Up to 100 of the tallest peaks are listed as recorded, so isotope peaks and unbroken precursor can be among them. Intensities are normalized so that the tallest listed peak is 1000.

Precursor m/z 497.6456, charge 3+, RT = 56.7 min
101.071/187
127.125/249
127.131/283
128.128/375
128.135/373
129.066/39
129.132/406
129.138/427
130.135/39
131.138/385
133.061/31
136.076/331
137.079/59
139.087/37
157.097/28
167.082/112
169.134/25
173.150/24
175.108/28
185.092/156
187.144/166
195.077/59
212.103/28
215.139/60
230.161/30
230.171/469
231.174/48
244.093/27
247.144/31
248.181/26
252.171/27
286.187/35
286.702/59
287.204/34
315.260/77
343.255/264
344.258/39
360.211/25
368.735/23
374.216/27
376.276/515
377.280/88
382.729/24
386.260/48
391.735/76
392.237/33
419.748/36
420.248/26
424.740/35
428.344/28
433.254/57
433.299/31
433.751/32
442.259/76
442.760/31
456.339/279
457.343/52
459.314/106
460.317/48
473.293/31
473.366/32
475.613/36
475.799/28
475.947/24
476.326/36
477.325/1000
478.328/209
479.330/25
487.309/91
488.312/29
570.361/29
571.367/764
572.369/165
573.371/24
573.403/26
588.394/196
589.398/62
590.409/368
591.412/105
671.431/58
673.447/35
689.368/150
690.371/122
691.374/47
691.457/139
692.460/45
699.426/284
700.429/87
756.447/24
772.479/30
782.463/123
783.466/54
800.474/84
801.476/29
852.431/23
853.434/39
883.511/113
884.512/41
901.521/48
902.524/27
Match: [TMT6plex]-LLDQTTLTK[TMT6plex] [99%]
Modifications: a TMT 6/10/11-plex tag on the N-terminus and a TMT 6/10/11-plex tag on K9 | Matched intensity: 77% | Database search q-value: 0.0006 | Source protein: Si:ch211-156l18.7 (KRT19, A0A669C559) | Protein's organism: Oreochromis niloticus
Ion assignments:
m/z 101.071: imm(Q)
m/z 127.125: reporter ion
m/z 127.131: reporter ion
m/z 128.128: reporter ion
m/z 128.135: reporter ion
m/z 129.132: reporter ion
m/z 129.138: reporter ion
m/z 130.135: reporter ion
m/z 131.138: reporter ion
m/z 187.144: internal TL-CO
m/z 215.139: internal TL
m/z 230.161: y2-H2O++
m/z 230.171: cleaved tag
m/z 231.174: cleaved tag isotope
m/z 244.093: internal DQ
m/z 286.702: y3-H2O++
m/z 287.204: y3-H2O++ isotope
m/z 315.260: a1
m/z 343.255: b1
m/z 344.258: b1 isotope
m/z 376.276: y1
m/z 377.280: y1 isotope
m/z 428.344: a2
m/z 456.339: b2
m/z 457.343: b2 isotope
m/z 459.314: y2-H2O
m/z 460.317: y2-H2O isotope
m/z 477.325: y2
m/z 478.328: y2 isotope
m/z 479.330: y2 2nd isotope
m/z 571.367: b3
m/z 572.369: b3 isotope
m/z 573.371: b3 2nd isotope
m/z 590.409: y3
m/z 591.412: y3 isotope
m/z 671.431: a4
m/z 673.447: y4-H2O
m/z 691.457: y4
m/z 692.460: y4 isotope
m/z 699.426: b4
m/z 700.429: b4 isotope
m/z 772.479: a5
m/z 782.463: b5-H2O
m/z 783.466: b5-H2O isotope
m/z 800.474: b5
m/z 801.476: b5 isotope
m/z 883.511: b6-H2O
m/z 884.512: b6-H2O isotope
m/z 901.521: b6
m/z 902.524: b6 isotope

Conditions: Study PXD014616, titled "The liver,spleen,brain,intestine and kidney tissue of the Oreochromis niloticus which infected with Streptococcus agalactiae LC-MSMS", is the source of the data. Organism(s): Oreochromis niloticus niloticus. Experimental condition: fraction: 5. The protease used was trypsin. How were the spectra acquired? On Q Exactive, using HCD.